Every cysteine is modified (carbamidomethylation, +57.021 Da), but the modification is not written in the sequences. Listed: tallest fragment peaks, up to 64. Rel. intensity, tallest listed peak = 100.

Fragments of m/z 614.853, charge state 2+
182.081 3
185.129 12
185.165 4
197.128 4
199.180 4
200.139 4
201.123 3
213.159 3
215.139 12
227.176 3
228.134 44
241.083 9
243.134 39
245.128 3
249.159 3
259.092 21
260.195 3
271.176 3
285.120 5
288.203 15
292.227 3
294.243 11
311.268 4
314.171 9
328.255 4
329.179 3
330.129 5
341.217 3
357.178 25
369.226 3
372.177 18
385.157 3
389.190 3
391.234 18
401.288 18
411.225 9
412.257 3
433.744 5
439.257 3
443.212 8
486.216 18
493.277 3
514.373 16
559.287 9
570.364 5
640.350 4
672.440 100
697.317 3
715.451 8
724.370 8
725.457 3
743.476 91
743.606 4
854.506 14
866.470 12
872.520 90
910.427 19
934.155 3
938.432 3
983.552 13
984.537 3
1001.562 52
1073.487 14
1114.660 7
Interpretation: (+43.01)-ALEEAGTILLR - 99%
Molecular formula: C53H93N15O18
Cleavages seen: 8 of 10
From protein: tRNA endonuclease ANKZF1 (ANKZF1, Q9H8Y5)
Location: 287-297
Neutral mass: 1227.691 Da
Residues whose order the peaks leave open: G6-T7, L10-R11
Peak annotations:
- 197.128: internal-TI-H2O
- 199.180: internal-IL-CO
- 200.139: a2
- 215.139: internal-TI
- 227.176: internal-IL
- 228.134: b2
- 241.083: internal-EE-H2O
- 243.134: internal-LE
- 259.092: internal-EE
- 271.176: y2-NH3
- 288.203: y2
- 329.179: a3
- 330.129: internal-EEA
- 357.178: b3
- 372.177: internal-LEE
- 401.288: y3
- 443.212: internal-LEEA
- 486.216: b4
- 514.373: y4
- 672.440: y6
- 697.317: b7-H2O
- 725.457: y7-H2O
- 743.476: y7
- 854.506: y8-H2O
- 872.520: y8
- 983.552: y9-H2O
- 984.537: y9-NH3
- 1001.562: y9
- 1114.660: y10

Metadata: organism=Homo sapiens. Sample conditions: run type: fraction series; material: cell lysate tryptic digest; method: 2D SCX-RP UHPLC-MS/MS, long gradients; fraction: SCX flow-through. Enzymatic digestion was performed using trypsin. Acquired with HCD fragmentation.